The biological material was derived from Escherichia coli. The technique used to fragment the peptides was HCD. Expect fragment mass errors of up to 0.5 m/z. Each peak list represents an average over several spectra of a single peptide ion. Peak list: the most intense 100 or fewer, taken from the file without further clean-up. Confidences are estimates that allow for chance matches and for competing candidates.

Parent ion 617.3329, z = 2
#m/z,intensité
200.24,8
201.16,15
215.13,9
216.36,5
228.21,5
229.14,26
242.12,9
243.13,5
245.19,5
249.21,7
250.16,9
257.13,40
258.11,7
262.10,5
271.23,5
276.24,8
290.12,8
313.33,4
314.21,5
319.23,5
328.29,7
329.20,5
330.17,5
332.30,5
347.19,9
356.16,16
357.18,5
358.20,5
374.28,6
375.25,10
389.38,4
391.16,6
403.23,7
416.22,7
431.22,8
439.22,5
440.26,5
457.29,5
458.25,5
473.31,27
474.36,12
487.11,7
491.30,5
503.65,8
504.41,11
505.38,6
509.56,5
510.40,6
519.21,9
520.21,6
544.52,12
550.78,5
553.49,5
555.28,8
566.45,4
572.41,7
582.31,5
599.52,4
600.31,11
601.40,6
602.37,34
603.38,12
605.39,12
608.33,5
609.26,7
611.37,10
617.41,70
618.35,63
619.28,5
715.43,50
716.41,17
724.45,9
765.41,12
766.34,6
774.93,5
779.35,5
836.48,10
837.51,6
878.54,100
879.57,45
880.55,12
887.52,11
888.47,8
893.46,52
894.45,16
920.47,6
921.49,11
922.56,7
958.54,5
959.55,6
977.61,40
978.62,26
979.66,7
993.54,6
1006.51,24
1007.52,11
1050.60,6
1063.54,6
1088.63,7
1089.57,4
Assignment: GAQVYIEGQLR, high
Molecular formula: C54H88N16O17 | Explained intensity: 40% | Taxon: Escherichia coli | Residues whose order the peaks leave open: G1-Q3, Q9-R11
Fragment assignments: 229.14 (a3), 257.13 (b3), 271.23 (y2-NH3), 328.29 (a4), 356.16 (b4), 357.18 (b4+i), 416.22 (y3), 473.31 (y4), 491.30 (a5), 519.21 (b5), 544.52 (y9-H2O^2), 602.37 (y5), 603.38 (y5+i), 715.43 (y6), 716.41 (y6+i), 878.54 (y7), 879.57 (y7+i), 959.55 (y8-H2O), 977.61 (y8), 978.62 (y8+i), 1088.63 (y9-NH3), 1089.57 (y9-NH3+i)